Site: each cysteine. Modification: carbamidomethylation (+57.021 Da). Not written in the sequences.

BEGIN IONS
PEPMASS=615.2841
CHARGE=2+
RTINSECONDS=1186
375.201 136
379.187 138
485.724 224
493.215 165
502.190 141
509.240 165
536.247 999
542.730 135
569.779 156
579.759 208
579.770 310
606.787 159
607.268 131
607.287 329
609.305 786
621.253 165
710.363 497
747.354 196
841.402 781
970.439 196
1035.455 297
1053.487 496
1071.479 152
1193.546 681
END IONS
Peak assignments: 375.201: y4, 609.305: y6, 710.363: y7, 841.402: y8, 970.439: y9, 485.724: y9²⁺, 1071.479: y10, 536.247: y10²⁺, 579.759: y11²⁺, 621.253: b6, 1053.487: y10-H2O, 502.190: b5-H2O
ID: ASTEMTPHGGNK [firm, 99%]
PTMs: none
Chemical formula: C49H80N16O19S
Monoisotopic mass: 1228.5506 Da
Error: +2.4 ppm
Explained intensity: 63%
Bonds covered: 7 of 11
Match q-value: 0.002
Precursor neutral mass: 1228.554 Da
Order not shown by the fragments: P7-H8, G9-K12

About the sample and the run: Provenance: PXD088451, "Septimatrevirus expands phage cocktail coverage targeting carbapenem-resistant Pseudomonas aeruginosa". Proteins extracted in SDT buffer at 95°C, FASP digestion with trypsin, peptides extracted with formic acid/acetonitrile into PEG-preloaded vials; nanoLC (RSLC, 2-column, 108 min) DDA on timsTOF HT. The peptides come from proteins digested with trypsin. The mass spectrometer was timsTOF HT.